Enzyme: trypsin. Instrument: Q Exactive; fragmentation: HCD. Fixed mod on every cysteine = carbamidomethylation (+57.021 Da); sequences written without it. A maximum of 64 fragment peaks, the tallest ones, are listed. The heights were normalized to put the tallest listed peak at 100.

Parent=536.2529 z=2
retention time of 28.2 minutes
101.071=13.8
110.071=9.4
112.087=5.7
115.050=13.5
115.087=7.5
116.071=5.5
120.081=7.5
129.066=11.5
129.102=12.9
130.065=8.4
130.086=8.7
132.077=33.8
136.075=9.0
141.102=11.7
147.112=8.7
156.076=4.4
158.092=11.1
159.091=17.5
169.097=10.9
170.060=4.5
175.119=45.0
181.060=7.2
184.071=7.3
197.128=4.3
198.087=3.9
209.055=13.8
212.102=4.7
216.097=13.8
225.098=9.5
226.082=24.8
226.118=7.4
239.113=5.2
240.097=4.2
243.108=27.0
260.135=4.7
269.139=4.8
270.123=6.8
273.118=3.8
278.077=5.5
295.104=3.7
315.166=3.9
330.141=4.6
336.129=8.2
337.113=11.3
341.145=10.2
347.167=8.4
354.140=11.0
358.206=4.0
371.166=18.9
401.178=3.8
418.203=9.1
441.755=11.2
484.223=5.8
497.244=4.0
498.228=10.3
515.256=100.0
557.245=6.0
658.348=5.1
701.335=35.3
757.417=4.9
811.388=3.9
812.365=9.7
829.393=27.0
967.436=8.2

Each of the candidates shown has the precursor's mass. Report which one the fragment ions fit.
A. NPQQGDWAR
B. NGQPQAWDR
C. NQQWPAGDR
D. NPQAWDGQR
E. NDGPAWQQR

NQQWPAGDR, option C.

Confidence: 99%
Interpreted peaks: 101.071 -> Imm-Q | 112.087 -> Imm-R-NH3 | 129.066 -> int. AG | 141.102 -> int. PA-CO | 158.092 -> y1-NH3 | 159.091 -> Imm-W | 169.097 -> int. PA | 175.119 -> y1 | 225.098 -> b2-H2O | 226.082 -> b2-NH3 | 226.118 -> int. PAG | 243.108 -> b2 | 273.118 -> y2-NH3 | 330.141 -> y3-NH3 | 341.145 -> int. PAGD | 347.167 -> y3 | 354.140 -> b3-NH3 | 371.166 -> b3 | 401.178 -> y4-NH3 | 418.203 -> y4 | 497.244 -> y5-H2O | 498.228 -> y5-NH3 | 515.256 -> y5 | 557.245 -> b4 | 701.335 -> y6 | 811.388 -> y7-H2O | 812.365 -> y7-NH3 | 829.393 -> y7